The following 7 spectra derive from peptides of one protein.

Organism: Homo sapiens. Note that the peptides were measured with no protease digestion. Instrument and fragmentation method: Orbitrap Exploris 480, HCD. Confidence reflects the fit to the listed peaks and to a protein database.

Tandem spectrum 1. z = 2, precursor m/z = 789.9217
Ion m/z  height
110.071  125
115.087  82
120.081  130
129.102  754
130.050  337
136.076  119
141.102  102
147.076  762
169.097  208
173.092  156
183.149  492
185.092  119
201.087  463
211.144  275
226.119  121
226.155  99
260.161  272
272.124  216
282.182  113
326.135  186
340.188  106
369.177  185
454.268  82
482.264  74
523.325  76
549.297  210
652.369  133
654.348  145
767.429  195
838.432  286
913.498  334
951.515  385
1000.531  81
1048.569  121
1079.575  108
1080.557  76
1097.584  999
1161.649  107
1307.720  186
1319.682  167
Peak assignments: [(147.08, "y1"), (260.16, "y2"), (913.50, "y8"), (1000.53, "y9"), (1097.58, "y10"), (549.30, "y10++"), (1307.72, "y12"), (201.09, "b2"), (272.12, "b3"), (369.18, "b4"), (482.26, "b5"), (1319.68, "b13"), (130.05, "y1-NH3"), (1079.58, "y10-H2O"), (1080.56, "y10-NH3"), (173.09, "a2"), (454.27, "a5"), (141.10, "int(AP-CO)"), (169.10, "int(AP)"), (183.15, "int(PL-CO)"), (185.09, "int(PS)"), (211.14, "int(PL)"), (226.16, "int(PK)"), (282.18, "int(APL)"), (523.33, "int(PSPKL)"), (652.37, "int(PSPKLE)"), (654.35, "int(PKLEGE)")]
Sequence: AEAPLPSPKLEGELQ
How sure: very strong

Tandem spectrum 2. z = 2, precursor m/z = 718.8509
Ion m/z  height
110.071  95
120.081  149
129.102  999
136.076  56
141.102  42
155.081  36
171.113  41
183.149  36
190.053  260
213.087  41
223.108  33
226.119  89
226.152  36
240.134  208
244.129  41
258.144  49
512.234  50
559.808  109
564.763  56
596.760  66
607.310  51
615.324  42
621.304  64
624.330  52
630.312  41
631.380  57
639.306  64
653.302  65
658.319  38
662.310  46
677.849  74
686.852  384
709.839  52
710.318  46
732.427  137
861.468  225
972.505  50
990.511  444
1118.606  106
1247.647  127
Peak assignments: [(631.38, "y5"), (732.43, "y6"), (861.47, "y7"), (990.51, "y8"), (1118.61, "y9"), (559.81, "y9++"), (1247.65, "y10"), (624.33, "y10++"), (190.05, "b1"), (596.76, "b9++"), (653.30, "b10++"), (972.51, "y8-H2O"), (615.32, "y10-H2O++"), (512.23, "b4-CH4SO"), (686.85, "p-CH4SO++"), (709.84, "p-H2O++")]
Sequence: [Acetyl]-M[Oxidation]EKEETTRELL
How sure: very strong

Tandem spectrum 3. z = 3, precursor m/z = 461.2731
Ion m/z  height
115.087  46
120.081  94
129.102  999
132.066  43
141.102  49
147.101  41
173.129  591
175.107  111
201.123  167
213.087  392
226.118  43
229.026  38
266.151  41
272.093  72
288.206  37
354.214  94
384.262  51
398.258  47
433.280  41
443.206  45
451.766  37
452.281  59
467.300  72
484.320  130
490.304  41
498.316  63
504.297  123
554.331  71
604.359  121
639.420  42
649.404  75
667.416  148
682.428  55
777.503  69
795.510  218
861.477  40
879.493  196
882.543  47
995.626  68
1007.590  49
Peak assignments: [(175.11, "y2"), (201.12, "b2"), (554.33, "b5"), (682.43, "b6"), (795.51, "b7"), (398.26, "b7++"), (882.54, "b8"), (995.63, "b9"), (498.32, "b9++"), (604.36, "b11++"), (777.50, "b7-H2O"), (173.13, "a2"), (354.21, "int(KPQ)"), (467.30, "int(IKPQ)"), (667.42, "int(PQKISI)")]
Sequence: SIKPQKISIPDVG
How sure: very strong

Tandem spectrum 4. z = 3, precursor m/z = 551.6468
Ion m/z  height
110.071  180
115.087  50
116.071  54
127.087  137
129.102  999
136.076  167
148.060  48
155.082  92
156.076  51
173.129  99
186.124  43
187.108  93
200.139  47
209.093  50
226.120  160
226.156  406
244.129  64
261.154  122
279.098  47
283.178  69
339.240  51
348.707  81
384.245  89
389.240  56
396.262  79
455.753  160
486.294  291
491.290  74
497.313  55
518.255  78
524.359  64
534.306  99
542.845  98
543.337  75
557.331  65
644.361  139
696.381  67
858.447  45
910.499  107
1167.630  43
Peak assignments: [(148.06, "y1"), (389.24, "y3"), (486.29, "y4"), (557.33, "y5"), (644.36, "y6"), (858.45, "y8"), (155.08, "b2"), (283.18, "b3"), (396.26, "b4"), (524.36, "b5"), (348.71, "b7++"), (910.50, "b9"), (455.75, "b9++"), (1167.63, "b12"), (127.09, "a2"), (339.24, "int(PKI)")]
Sequence: GPKIKGDVDVSAPKLE
How sure: very strong

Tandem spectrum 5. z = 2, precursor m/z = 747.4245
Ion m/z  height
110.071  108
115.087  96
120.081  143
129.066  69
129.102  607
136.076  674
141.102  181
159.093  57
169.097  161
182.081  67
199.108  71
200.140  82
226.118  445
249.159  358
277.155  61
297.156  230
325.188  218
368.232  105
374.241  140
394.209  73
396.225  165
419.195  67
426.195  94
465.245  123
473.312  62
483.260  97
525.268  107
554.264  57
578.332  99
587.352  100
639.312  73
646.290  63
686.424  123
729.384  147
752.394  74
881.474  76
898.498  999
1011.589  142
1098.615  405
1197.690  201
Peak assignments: [(374.24, "y3"), (473.31, "y4"), (587.35, "y5"), (686.42, "y6"), (898.50, "y8"), (1011.59, "y9"), (1098.62, "y10"), (1197.69, "y11"), (169.10, "b2"), (297.16, "b3"), (396.23, "b4"), (483.26, "b5"), (129.10, "y1-H2O"), (881.47, "y8-NH3"), (465.25, "b5-H2O"), (578.33, "b6-H2O"), (141.10, "a2"), (368.23, "a4"), (226.12, "int(PQ)"), (325.19, "int(PQV)"), (525.27, "int(PDVNV)"), (639.31, "int(PDVNVN)")]
Sequence: APQVSIPDVNVNLK
How sure: very strong

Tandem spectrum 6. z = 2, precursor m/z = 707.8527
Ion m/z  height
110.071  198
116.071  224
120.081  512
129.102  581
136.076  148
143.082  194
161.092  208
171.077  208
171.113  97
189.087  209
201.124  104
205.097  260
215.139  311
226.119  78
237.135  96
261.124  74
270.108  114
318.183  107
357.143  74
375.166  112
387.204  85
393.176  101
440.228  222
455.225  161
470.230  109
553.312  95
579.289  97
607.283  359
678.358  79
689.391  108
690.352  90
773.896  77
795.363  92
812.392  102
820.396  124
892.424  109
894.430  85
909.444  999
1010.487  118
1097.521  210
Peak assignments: [(440.23, "y4"), (553.31, "y5"), (812.39, "y8"), (909.44, "y9"), (455.23, "y9++"), (1010.49, "y10"), (1097.52, "y11"), (205.10, "b2"), (318.18, "b3"), (795.36, "y8-NH3"), (892.42, "y9-NH3"), (387.20, "b4-H2O"), (161.09, "int(ST-CO)"), (171.08, "int(ST-H2O)"), (171.11, "int(GI)"), (189.09, "int(ST)"), (201.12, "int(IS)"), (237.14, "int(HV)"), (357.14, "int(PGSD)"), (607.28, "int(PGSDLH)"), (110.07, "immonium H"), (120.08, "immonium F")]
Sequence: FGISTPGSDLHVNA
How sure: very strong

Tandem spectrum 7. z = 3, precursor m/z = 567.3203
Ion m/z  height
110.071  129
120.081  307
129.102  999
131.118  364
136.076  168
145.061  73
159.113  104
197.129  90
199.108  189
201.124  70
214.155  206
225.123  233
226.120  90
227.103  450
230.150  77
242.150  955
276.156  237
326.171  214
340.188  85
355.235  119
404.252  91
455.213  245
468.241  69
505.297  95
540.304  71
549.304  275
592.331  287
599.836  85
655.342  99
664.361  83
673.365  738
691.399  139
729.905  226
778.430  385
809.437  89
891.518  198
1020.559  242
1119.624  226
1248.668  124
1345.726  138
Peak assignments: [(276.16, "y2"), (404.25, "y3"), (505.30, "y4"), (592.33, "y5"), (691.40, "y6"), (778.43, "y7"), (891.52, "y8"), (1020.56, "y9"), (1119.62, "y10"), (1248.67, "y11"), (1345.73, "y12"), (673.37, "y12++"), (729.91, "y13++"), (242.15, "b2"), (355.24, "b3"), (809.44, "b7"), (664.36, "y12-H2O++"), (225.12, "b2-NH3"), (214.16, "a2"), (199.11, "int(PE-CO)"), (201.12, "int(LS)"), (227.10, "int(PE)"), (230.15, "int(TK)"), (326.17, "int(PEV)"), (340.19, "int(LPE)"), (455.21, "int(PEVE)")]
Sequence: IQLPEVELSVSTKKE
How sure: very strong

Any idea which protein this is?
Neuroblast differentiation-associated protein AHNAK (AHNAK, Q09666).